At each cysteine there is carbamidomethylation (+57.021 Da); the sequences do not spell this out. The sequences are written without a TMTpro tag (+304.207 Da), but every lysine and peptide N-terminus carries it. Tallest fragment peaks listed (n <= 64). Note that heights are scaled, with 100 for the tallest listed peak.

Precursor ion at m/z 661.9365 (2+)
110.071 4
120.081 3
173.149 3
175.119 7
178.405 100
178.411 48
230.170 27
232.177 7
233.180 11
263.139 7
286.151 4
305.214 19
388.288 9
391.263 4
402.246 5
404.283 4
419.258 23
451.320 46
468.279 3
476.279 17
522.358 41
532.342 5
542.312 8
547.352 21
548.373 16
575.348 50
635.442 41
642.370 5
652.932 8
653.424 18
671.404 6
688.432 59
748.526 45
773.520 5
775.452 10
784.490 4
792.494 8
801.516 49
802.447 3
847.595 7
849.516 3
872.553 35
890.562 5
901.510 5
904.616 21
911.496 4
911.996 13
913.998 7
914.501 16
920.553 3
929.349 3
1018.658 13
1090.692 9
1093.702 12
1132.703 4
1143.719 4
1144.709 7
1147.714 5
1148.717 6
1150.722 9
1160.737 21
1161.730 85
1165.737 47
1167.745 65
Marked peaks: cleaved tag = 305.214 | a(1) = 391.263 | b(1) = 419.258 | y(1) = 451.320 | b(2) = 476.279 | y(2) = 522.358 | a(3) = 547.352 | b(3) = 575.348 | y(3) = 635.442 | parent-H2O(2+) = 652.932 | parent-NH3(2+) = 653.424 | b(4)-NH3 = 671.404 | b(4) = 688.432 | y(4) = 748.526 | a(5) = 773.520 | b(5)-NH3 = 784.490 | b(5) = 801.516 | y(5) = 847.595 | b(6) = 872.553 | y(6) = 904.616
Leading candidate: NGVLLAK
Posterior probability: 0.99
Could also be: n/a
Modified residues: only the fixed ones
Molecular formula: C48[13C]14H109N11[15N]4O15
Calculated mass: 1321.8579 Da
Precursor mass error: +0.4 ppm
Intensity explained: 45%
Backbone bonds with an ion: 6 of 6
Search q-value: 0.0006
Source protein: Ras GTPase-activating-like protein IQGAP3 (IQGAP3, Q86VI3)
Neutral mass: 1321.858 Da
Order not shown by the fragments: none
Looks chimeric with: VAGPPFK (2+, m/z 662.42): b(3) = 532.342 | y(4) = 792.494 | y(5) = 849.516 | y(6) = 920.553

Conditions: The sample derives from Homo sapiens. The peptides result from digestion with trypsin. MS/MS on Orbitrap Fusion Lumos, fragmentation by HCD.